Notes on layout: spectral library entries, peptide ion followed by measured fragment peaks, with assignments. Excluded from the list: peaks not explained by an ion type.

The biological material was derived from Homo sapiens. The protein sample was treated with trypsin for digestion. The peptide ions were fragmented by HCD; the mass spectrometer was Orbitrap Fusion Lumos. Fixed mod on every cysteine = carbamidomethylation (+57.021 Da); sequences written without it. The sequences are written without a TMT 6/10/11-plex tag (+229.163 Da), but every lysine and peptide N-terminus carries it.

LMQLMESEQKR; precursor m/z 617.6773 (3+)
175.118 (32) <y1>
230.170 (100) <whole tag>
315.260 (13) <a1>
330.721 (20) <y3^2>
343.254 (27) <b1>
438.759 (35) <y5^2>
474.295 (20) <b2>
602.353 (38) <b3>
611.679 (16) <prec-18^3>
625.342 (13) <y8^2>
643.405 (11) <y3-17>
689.372 (12) <y9^2>
715.433 (37) <b4>
754.891 (39) <y10^2>
772.458 (8) <y4-17>
838.947 (19) <b10^2>
846.476 (18) <b5>
859.481 (12) <y5-17>
876.506 (10) <y5>
975.523 (17) <b6>
1005.546 (11) <y6>
1062.558 (8) <b7>
1136.593 (8) <y7>
Probability: 0.99

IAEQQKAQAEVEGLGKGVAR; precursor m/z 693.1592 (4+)
175.119 (46) <y1>
230.170 (100) <whole tag>
315.260 (21) <a1>
343.254 (30) <b1>
414.291 (20) <b2>
465.308 (12) <y7^2>
493.820 (76) <y8^2>
543.335 (27) <b3>
558.346 (14) <y9^2>
578.858 (43) <b6^2>
607.874 (43) <y10^2>
614.378 (32) <b7^2>
657.733 (15) <y15^3>
671.394 (14) <b4>
672.395 (14) <y11^2>
678.407 (35) <b8^2>
688.661 (12) <prec-18^4>
688.906 (64) <prec-17^4>
689.156 (55) <prec-17^4 iso1>
700.415 (11) <y16^3>
707.913 (20) <y12^2>
713.925 (20) <b9^2>
743.103 (27) <y17^3>
771.942 (20) <y13^2>
778.445 (57) <b10^2>
786.109 (12) <y18^3>
790.129 (12) <b16^3>
807.461 (30) <y14^2>
809.140 (17) <b17^3>
809.794 (52) <y19^3>
827.981 (20) <b11^2>
842.163 (22) <b18^3>
865.835 (39) <b19^3>
866.170 (70) <b19^3 iso1>
892.497 (34) <b12^2>
921.013 (20) <b13^2>
1115.664 (17) <y9>
Probability: 0.99

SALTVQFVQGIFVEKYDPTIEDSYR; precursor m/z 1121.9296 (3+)
120.080 (20) <immonium F>
136.075 (6) <immonium Y>
175.118 (21) <y1>
230.170 (51) <whole tag>
317.202 (16) <b1>
388.240 (20) <b2>
425.214 (44) <y3>
473.327 (10) <a3>
501.324 (28) <b3>
540.240 (10) <y4>
602.370 (22) <b4>
701.442 (15) <b5>
808.409 (8) <y11^2>
829.496 (21) <b6>
980.467 (100) <y8>
1075.636 (12) <b8>
1192.663 (17) <b17^2>
1193.168 (44) <b17^2 iso1>
Probability: 0.99